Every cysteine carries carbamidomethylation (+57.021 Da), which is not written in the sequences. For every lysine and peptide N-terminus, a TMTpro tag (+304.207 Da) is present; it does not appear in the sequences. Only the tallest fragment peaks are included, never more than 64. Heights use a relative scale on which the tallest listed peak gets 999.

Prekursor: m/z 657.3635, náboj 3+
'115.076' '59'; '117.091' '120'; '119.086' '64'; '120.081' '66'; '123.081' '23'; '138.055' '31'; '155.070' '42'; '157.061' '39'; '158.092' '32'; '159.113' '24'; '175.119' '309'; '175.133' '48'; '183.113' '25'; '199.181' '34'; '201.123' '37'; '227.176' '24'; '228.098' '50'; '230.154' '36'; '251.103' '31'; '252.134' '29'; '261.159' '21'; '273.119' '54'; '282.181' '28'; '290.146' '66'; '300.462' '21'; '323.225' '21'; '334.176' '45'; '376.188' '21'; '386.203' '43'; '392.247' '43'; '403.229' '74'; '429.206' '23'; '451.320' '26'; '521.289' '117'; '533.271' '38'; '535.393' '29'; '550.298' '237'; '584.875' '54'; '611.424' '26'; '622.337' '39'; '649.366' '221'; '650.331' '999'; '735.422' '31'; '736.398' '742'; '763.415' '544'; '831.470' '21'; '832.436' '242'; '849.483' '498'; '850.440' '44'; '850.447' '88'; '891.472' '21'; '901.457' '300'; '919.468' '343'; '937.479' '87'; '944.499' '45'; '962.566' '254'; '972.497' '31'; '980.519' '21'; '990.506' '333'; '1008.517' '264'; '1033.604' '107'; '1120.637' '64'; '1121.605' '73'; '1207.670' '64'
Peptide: SEELSSALLSVFLDR
Estimated confidence: 99%
Next best: none
PTMs: only the fixed ones; Molecular formula: C81[13C]7H145N19[15N]2O29; Calculated monoisotopic mass: 1969.0693 Da; Precursor mass error: -0.3 ppm; Explained intensity: 83%; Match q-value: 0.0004; Source protein: Extended synaptotagmin-1 (ESYT1, A0A9F2QUH5); Protein positions: 780-794; Organism: Python bivittatus; Neutral mass: 1969.069 Da; Residues whose order the peaks leave open: none
Identified fragments: y1 (175.119); y2 (290.146); y3 (403.229); y4 (550.298); y5 (649.366); y6 (736.398); y7 (849.483); y8 (962.566); y9 (1033.604); y10 (1120.637); y11 (1207.670); b1 (392.247); b2 (521.289); b3 (650.331); b4 (763.415); b5 (850.447); b6 (937.479); b7 (1008.517); b8 (1121.605); y1-NH3 (158.092); y2-NH3 (273.119); y3-NH3 (386.203); y4-NH3 (533.271); y7-H2O (831.470); b5-H2O (832.436); b6-H2O (919.468); b7-H2O (990.506); a3 (622.337); a4 (735.422); a7 (980.519); internal LS-H2O (183.113); internal LL-CO (199.181); internal LS (201.123); internal LL (227.176); internal FL (261.159); internal SVF (334.176); internal FLD (376.188); immonium F (120.081)

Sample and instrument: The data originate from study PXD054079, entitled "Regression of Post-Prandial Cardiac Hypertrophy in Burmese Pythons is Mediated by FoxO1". Origin (species): Python bivittatus. Conditions of this sample: material: heart ventricle tissue; mixed: pooled feeding timepoints (TMT multiplex). Digestion enzyme: trypsin. Run on Q Exactive HF-X. Fragment peaks have been charge-reduced to 1+ wherever their charge could be determined.